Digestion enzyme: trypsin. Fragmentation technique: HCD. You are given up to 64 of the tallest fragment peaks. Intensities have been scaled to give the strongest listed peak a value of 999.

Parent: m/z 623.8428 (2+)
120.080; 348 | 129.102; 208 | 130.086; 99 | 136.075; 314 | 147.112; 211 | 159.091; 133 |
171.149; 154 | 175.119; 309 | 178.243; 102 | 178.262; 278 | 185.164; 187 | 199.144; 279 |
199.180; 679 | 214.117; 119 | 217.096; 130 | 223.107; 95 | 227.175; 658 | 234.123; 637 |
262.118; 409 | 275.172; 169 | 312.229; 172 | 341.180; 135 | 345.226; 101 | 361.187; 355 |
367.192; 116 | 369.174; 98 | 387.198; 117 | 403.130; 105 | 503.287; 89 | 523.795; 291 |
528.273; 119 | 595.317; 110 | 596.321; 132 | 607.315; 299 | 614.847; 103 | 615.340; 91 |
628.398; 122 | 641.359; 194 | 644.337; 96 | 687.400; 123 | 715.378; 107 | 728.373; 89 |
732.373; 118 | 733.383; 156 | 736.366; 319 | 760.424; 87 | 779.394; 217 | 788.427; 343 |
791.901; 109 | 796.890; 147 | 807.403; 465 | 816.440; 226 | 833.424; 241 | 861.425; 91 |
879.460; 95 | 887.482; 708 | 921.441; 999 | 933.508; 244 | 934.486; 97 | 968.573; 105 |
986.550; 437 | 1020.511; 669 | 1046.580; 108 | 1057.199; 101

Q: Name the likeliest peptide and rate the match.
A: LLVNAEFDVAR 0.99

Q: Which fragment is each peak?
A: y1 +R = 175.119 | y3 +VA = 345.226 | y5 +FD = 607.315 | y6 +E = 736.366 | y7 +A = 807.403 | y8 +N = 921.441 | y9 +V = 1020.511 | b2 +LL = 227.175 | a2 = 199.180 | parent-18^2 = 614.847 | parent-17^2 = 615.340 | F immonium = 120.080
Likely co-fragmented peptide: NFVAEALEVQK (2+), giving y1 = 147.112 | b2 = 262.118 | y2 = 275.172 | b3 = 361.187 | y6 = 687.400 | y7 = 816.440 | y8 = 887.482 | y9 = 986.550